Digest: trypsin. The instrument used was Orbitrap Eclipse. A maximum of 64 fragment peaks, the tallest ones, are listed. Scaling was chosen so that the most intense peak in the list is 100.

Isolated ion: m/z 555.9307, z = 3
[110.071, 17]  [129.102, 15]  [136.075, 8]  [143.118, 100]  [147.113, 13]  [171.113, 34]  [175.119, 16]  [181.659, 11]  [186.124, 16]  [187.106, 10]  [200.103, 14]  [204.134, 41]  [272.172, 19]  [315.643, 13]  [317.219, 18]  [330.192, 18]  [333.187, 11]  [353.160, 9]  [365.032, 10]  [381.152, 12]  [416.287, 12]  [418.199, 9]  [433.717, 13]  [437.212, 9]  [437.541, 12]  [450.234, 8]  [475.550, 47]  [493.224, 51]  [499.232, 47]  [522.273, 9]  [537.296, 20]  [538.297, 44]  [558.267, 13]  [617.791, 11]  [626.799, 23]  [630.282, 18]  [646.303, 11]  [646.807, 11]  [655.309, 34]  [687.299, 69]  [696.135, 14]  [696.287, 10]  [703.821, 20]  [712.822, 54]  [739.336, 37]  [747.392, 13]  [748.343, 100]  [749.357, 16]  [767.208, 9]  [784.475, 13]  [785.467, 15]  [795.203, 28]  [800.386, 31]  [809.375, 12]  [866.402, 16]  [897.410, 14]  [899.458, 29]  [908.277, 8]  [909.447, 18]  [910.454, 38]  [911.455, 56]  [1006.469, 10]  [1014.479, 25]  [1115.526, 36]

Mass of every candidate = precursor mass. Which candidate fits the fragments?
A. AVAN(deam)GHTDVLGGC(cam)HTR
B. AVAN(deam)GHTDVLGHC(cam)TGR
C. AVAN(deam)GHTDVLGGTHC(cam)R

Final answer: B, AVAN(deam)GHTDVLGHC(cam)TGR. Count of matched b and y ions: 16 for A, 18 for B and 16 for C.

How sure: 0.99
Assignments: 175.119: y1, 333.187: y3, 493.224: y4, 630.282: y5, 315.643: y5^2, 687.299: y6, 800.386: y7, 899.458: y8, 450.234: y8^2, 1014.479: y9, 1115.526: y10, 558.267: y10^2, 626.799: y11^2, 655.309: y12^2, 712.822: y13^2, 475.550: y13^3, 748.343: y14^2, 171.113: b2, 866.402: b9, 499.232: y9-NH3^2, 617.791: y11-H2O^2, 646.303: y12-H2O^2, 703.821: y13-H2O^2, 739.336: y14-H2O^2, 143.118: a2, 381.152: internal AN(deam)GH, 110.071: imm H, 646.807: y12-H2O^2+i